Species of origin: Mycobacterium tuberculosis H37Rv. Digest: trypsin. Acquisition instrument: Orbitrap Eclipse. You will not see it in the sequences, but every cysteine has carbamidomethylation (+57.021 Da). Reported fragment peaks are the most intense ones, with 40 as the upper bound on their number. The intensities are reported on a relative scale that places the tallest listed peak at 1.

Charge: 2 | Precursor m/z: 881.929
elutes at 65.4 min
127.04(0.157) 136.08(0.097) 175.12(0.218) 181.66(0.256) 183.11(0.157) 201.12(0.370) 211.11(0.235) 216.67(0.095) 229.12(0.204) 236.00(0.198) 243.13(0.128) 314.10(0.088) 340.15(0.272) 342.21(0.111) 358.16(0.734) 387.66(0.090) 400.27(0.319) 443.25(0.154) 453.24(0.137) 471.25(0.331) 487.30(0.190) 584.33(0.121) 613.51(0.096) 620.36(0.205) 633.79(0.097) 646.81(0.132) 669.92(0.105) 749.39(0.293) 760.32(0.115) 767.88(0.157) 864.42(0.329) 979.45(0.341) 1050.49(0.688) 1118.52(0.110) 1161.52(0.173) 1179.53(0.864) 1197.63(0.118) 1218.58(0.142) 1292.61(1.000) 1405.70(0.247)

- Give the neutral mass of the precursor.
  1761.843 Da, found by subtracting 1.00728 from the m/z and multiplying the difference by 2.

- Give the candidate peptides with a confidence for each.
  EVEILEADDEGYPKR (near certain)

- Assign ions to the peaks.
  1292.61	y11+
1179.53	y10+
358.16	b3+
1050.49	y9+
201.12	a2+
979.45	y8+
471.25	b4+
864.42	y7+
400.27	y3+
749.39	y6+
340.15	b3-H2O+
1405.70	y12+
211.11	b2-H2O+
175.12	y1+
620.36	y5+
229.12	b2+
1161.52	y10-H2O+
767.88	y13++
443.25	a4+
453.24	b4-H2O+
646.81	y11++
243.13	int(EI)
584.33	b5+
136.08	imm(Y)

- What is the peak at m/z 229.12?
  m/z 229.12 is due to b2+, that is, the first 2 residues (EV), charge 1+.

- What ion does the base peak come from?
  The signal at m/z 1292.61 corresponds to y11+, namely the last 11 residues (LEADDEGYPKR), charge 1+.

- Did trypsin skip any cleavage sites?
  Number missed: 1, directly after K14.